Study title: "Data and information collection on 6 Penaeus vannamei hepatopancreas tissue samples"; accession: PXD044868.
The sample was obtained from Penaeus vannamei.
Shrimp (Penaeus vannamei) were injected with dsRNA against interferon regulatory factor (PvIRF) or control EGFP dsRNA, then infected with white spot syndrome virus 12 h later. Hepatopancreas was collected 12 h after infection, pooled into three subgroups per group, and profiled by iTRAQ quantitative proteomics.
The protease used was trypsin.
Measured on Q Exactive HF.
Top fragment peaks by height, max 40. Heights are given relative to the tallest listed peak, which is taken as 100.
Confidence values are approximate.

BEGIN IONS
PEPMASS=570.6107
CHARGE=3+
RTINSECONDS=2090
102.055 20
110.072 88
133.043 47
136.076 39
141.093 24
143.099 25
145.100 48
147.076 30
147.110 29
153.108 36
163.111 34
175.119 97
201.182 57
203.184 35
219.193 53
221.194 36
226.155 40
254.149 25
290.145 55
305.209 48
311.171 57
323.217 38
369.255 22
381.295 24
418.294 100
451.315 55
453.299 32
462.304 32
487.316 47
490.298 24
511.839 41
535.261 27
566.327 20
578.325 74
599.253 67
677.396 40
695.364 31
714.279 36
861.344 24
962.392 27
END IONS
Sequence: [iTRAQ8plex]-LC[Carbamidomethyl]VATFDGHDDR
How sure: confident
PTMs: an iTRAQ 8-plex tag on the N-terminus and carbamidomethylation on C2
Molecular formula: C65[13C]7H112N21[15N]O24S
Error: -2.5 ppm
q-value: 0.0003
Measured neutral mass: 1708.810 Da
Peak annotations: 110.072: imm H, 133.043: imm C(cam), 175.119: y1, 290.145: y2, 418.294: b1, 578.325: b2, 599.253: y5, 677.396: b3, 714.279: y6, 861.344: y7, 962.392: y8